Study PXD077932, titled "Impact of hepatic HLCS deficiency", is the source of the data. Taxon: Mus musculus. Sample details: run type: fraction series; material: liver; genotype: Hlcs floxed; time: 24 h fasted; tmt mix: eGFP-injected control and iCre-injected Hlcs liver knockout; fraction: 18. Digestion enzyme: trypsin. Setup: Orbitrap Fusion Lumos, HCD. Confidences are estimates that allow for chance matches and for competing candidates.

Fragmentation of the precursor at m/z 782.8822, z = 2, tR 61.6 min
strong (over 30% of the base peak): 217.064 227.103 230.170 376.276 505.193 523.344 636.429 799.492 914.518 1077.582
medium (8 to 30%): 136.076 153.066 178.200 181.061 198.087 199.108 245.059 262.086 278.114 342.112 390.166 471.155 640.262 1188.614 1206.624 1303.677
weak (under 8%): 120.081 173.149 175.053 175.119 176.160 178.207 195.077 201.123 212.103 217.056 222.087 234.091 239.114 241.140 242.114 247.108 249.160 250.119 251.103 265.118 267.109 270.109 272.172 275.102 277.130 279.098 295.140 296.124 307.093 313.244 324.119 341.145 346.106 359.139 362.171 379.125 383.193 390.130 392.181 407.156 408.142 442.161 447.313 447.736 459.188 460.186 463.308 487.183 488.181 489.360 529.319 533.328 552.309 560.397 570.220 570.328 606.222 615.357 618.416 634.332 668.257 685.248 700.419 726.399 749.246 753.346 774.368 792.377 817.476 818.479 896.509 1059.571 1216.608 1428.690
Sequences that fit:
1. M(ox)NPEYDYLFK(tmt) [99%]
Elemental formula: C70[13C]4H106N13[15N]O21S
Theoretical neutral mass: 1563.7482 Da
Error: +1.0 ppm
Matched intensity: 76%
Backbone bonds with an ion: 8 of 9
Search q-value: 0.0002
Residues the ladder does not order: M1-N2
Ion assignments: 120.081 -> F immonium; 136.076 -> Y immonium; 198.087 -> b2-CH4SO; 199.108 -> PE-CO internal; 212.103 -> NP internal; 227.103 -> PE internal; 230.170 -> whole tag; 234.091 -> a2; 245.059 -> b2-NH3; 251.103 -> YD-CO internal; 262.086 -> b2; 279.098 -> YD internal; 295.140 -> b3-CH4SO; 341.145 -> NPE internal; 342.112 -> b3-NH3; 359.139 -> b3; 376.276 -> y1; 390.130 -> EYD-H2O internal; 390.166 -> PEY internal; 392.181 -> DYL internal; 408.142 -> EYD internal; 442.161 -> YDY internal; 460.186 -> a4; 471.155 -> b4-NH3; 488.181 -> b4; 505.193 -> PEYD internal; 523.344 -> y2; 618.416 -> y3-H2O; 636.429 -> y3; 668.257 -> PEYDY internal; 749.246 -> b6-NH3; 774.368 -> precursor-NH3++; 799.492 -> y4; 896.509 -> y5-H2O; 914.518 -> y5; 1059.571 -> y6-H2O; 1077.582 -> y6; 1188.614 -> y7-H2O; 1206.624 -> y7; 1303.677 -> y8